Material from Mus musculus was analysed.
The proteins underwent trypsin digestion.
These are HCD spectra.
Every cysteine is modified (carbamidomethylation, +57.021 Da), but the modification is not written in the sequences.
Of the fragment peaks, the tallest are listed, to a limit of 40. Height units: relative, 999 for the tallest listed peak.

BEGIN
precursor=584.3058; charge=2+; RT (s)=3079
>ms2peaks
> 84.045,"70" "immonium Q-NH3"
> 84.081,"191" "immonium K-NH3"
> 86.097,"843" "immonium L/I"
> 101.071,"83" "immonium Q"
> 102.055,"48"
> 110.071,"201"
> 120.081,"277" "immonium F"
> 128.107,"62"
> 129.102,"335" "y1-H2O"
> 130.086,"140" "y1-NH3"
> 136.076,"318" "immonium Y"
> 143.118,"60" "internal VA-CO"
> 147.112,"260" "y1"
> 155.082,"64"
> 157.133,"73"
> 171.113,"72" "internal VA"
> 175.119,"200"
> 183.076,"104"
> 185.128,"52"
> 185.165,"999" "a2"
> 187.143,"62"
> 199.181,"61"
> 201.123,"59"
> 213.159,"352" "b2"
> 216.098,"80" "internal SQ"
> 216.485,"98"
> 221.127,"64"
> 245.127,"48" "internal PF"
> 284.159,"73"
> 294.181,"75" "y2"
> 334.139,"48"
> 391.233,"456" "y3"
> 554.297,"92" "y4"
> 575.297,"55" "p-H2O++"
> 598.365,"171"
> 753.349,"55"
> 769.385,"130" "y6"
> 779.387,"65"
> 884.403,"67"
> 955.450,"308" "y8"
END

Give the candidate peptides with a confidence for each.
#1 LVADSQYPFK - high

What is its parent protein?
Cathepsin O (Ctso, Q8BM88), residues 180 to 189.

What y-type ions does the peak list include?
y1, y2, y3, y4, y6 and y8.

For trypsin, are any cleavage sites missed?
No missed sites.

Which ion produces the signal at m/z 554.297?
Ion y4 is the peak at m/z 554.297: the last 4 residues (YPFK), charge 1+.